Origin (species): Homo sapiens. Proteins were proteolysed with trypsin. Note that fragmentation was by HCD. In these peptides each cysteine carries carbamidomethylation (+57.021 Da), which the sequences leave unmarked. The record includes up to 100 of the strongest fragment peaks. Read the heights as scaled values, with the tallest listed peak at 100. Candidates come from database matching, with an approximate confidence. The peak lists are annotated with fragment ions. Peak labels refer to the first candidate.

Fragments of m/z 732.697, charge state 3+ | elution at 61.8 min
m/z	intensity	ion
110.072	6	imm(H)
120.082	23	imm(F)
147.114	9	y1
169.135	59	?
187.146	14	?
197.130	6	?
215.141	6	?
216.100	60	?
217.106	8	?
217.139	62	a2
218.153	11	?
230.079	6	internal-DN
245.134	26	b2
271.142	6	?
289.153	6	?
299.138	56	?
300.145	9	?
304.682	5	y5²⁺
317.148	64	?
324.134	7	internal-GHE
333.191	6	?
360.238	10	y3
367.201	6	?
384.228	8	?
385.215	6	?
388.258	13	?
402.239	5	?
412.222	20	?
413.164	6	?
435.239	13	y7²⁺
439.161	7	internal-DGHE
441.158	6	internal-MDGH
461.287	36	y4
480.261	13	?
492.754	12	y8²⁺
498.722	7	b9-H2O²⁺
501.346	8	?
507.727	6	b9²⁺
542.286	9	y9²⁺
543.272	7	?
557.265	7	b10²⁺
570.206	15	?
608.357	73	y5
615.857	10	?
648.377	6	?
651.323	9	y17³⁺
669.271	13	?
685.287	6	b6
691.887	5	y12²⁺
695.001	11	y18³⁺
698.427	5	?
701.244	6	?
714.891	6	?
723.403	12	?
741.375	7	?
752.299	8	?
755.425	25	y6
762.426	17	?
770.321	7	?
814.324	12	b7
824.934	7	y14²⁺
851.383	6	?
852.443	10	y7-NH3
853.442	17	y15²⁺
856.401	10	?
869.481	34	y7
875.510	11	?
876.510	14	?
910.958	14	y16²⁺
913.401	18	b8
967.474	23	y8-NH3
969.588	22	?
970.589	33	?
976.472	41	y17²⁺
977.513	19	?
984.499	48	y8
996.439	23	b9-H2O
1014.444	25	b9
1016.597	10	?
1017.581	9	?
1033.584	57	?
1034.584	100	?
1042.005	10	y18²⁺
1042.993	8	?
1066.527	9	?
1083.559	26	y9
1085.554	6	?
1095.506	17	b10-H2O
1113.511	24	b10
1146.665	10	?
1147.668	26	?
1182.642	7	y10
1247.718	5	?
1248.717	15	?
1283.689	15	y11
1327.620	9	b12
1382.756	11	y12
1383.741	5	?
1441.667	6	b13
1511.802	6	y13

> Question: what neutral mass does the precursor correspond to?
Using (m/z − 1.00728) × 3, the mass is 2195.069 Da.

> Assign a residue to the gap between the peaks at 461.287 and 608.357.
A difference of 147.070 is observed; it matches phenylalanine (F), residue mass 147.068.

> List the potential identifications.
LMMDGHEVTVVDNFFTGRK 0.99
Probable co-eluting peptide: TNTIGTLNM(+15.99)LGLAK, 2+, precursor 731.91. Ions: b2 = 216.100 | y2 = 218.153 | b3 = 317.148 | y4 = 388.258 | y5 = 501.346 | y6 = 648.377 | y7 = 762.426 | y8 = 875.510 | y10 = 1033.584 | y11 = 1146.665 | y12 = 1247.718